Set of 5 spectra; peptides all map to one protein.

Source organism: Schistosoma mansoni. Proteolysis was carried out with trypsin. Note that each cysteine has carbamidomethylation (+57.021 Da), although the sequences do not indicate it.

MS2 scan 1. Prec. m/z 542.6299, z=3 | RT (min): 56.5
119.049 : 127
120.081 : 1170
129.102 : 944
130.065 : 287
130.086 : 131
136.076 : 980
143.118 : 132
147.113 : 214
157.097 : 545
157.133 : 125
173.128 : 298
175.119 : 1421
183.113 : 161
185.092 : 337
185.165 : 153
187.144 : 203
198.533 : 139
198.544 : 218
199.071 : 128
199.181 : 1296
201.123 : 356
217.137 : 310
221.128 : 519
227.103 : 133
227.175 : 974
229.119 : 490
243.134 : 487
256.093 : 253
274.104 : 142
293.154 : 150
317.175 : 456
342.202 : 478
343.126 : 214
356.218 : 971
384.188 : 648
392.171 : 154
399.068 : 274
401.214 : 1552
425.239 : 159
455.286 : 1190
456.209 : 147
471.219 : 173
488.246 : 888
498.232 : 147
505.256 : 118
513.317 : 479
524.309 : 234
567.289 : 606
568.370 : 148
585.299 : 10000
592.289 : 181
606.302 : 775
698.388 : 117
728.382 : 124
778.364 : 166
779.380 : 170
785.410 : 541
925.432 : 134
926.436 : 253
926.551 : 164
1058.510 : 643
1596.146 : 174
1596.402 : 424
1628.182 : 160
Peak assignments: 585.299 y5, 401.214 y3, 175.119 y1, 199.181 a2, 455.286 b4, 227.175 b2, 356.218 b3, 488.246 y4, 384.188 y3-NH3, 1058.510 y10, 567.289 y5-H2O, 157.097 internal PS-CO, 785.410 y7, 229.119 internal EV, 243.134 internal LE, 342.202 internal LEV, 201.123 internal IS, 185.092 internal PS, 173.128 internal IS-CO, 256.093 internal SGE-H2O, 471.219 y4-NH3, 183.113 internal IS-H2O, 293.154 y5 2+, 568.370 b5, 274.104 internal SGE, 227.103 internal PE, 698.388 y6
Assignment: LLEVISGESLPSPER
Estimated confidence: 99%

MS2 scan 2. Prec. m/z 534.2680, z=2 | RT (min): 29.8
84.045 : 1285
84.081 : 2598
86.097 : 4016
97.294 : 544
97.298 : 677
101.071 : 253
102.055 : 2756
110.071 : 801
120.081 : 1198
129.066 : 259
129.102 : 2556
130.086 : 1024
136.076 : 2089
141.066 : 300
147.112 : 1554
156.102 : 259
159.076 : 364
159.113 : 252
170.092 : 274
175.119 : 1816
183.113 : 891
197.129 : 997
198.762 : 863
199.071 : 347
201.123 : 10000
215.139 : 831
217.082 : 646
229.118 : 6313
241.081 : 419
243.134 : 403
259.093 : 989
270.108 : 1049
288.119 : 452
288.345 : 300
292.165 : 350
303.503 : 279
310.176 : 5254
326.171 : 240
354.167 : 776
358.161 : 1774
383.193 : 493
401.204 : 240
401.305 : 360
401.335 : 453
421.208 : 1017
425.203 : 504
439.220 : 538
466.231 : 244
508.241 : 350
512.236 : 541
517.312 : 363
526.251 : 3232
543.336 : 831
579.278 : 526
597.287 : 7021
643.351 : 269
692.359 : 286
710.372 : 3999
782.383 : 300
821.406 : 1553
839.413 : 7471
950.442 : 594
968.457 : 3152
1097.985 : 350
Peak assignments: 201.123 a2, 839.413 y7, 597.287 y5, 229.118 b2, 310.176 y2, 86.097 immonium L/I, 710.372 y6, 526.251 y4, 968.457 y8, 102.055 immonium E, 84.081 immonium K-NH3, 129.102 y1-H2O, 136.076 immonium Y, 358.161 b3, 147.112 y1, 821.406 y7-H2O, 84.045 immonium E-H2O, 270.108 internal ASE-H2O, 130.086 y1-NH3, 421.208 y3-H2O, 259.093 internal EE, 215.139 internal EI-CO, 217.082 internal SE, 950.442 y8-H2O, 439.220 y3, 579.278 y5-H2O, 288.119 internal ASE, 241.081 internal EE-H2O, 243.134 internal EI, 159.076 internal AS, 292.165 y2-H2O, 508.241 y4-H2O, 199.071 internal SE-H2O, 141.066 internal AS-H2O, 692.359 y6-H2O, 401.204 internal EIAS
Assignment: VEEIASEYK
Estimated confidence: 99%

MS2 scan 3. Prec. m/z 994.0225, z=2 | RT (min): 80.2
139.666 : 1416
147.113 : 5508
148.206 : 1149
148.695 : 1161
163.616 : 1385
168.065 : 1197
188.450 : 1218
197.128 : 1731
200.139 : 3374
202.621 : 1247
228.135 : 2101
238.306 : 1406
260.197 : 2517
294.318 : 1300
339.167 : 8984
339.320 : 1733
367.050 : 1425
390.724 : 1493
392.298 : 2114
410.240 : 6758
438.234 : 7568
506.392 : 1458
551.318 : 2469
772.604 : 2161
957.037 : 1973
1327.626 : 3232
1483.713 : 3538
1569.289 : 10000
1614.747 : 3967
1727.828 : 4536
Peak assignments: 339.167 b3, 438.234 b4, 410.240 a4, 147.113 y1, 1727.828 b15, 1614.747 b14, 1483.713 b13, 200.139 internal IN-CO, 1327.626 b11, 260.197 y2, 551.318 b5, 228.135 internal IN, 197.128 a2
Assignment: (pyro)-QINVIENDFRDGVMLIK
Estimated confidence: 99%

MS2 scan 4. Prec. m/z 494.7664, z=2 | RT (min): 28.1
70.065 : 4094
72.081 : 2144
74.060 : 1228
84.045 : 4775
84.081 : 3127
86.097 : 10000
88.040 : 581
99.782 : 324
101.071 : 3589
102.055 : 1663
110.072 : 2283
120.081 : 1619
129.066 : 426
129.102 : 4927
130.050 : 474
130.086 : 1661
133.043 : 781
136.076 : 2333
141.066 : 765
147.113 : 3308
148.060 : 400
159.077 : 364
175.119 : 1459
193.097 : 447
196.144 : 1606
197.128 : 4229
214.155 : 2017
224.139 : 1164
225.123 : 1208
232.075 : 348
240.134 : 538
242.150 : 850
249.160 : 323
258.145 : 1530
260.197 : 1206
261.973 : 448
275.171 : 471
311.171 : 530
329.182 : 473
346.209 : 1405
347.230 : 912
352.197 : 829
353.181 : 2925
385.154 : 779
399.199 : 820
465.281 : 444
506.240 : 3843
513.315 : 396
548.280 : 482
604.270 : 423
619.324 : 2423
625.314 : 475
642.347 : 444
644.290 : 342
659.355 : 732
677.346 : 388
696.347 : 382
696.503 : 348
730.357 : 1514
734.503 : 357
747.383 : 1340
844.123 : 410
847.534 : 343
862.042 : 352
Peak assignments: 86.097 immonium L/I, 129.102 y1-H2O, 84.045 immonium Q-NH3, 506.240 y4, 101.071 a1, 147.113 y1, 84.081 immonium K-NH3, 353.181 b3-NH3, 619.324 y5, 214.155 a2, 130.086 y1-NH3, 258.145 y2-NH3, 730.357 y6-NH3, 346.209 y3, 747.383 y6, 225.123 b2-NH3, 224.139 b2-H2O, 242.150 b2, 352.197 b3-H2O, 133.043 immonium C(cam), 625.314 b5-H2O, 329.182 y3-NH3, 275.171 y2, 465.281 b4-H2O, 696.347 b6-H2O, 232.075 internal CA
Assignment: QLQLCAQK
Estimated confidence: 99%

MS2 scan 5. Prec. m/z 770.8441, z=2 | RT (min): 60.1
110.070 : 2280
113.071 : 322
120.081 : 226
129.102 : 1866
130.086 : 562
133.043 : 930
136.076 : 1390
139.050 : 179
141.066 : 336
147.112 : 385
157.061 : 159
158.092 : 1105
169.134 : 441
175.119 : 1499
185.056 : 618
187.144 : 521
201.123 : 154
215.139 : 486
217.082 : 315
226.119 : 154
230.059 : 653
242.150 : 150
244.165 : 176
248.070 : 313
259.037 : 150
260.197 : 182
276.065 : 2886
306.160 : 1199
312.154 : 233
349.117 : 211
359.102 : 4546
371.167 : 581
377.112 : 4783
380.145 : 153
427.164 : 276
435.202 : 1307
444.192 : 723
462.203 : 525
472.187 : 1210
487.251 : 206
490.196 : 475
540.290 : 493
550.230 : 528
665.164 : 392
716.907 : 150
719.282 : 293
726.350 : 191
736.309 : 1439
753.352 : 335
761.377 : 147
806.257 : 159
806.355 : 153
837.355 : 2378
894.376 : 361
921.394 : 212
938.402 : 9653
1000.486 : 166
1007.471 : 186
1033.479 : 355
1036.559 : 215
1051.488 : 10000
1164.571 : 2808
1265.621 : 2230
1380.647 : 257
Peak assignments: 1051.488 y8, 938.402 y7, 377.112 b3, 359.102 b3-H2O, 276.065 b2, 1164.571 y9, 837.355 y6, 1265.621 y10, 175.119 y1, 736.309 y5, 435.202 y3, 472.187 b4-H2O, 306.160 y2, 158.092 y1-NH3, 133.043 a1, 550.230 y4, 462.203 a4, 187.144 internal TI-CO, 215.139 internal TI, 490.196 b4, 1033.479 y8-H2O, 217.082 internal DT, 248.070 a2, 719.282 y5-NH3, 1380.647 y11, 349.117 a3
Assignment: CDTIITTWDEMR
Estimated confidence: 99%

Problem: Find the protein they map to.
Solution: Putative alpha-actinin (G4VBW4).

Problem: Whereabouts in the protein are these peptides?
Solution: QINVIENDFRDGVMLIK (50-66), LLEVISGESLPSPER (67-81), CDTIITTWDEMR (475-486), QLQLCAQK (566-573), VEEIASEYK (574-582).

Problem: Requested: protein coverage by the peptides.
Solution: 7% coverage, from 61 of 906 residues.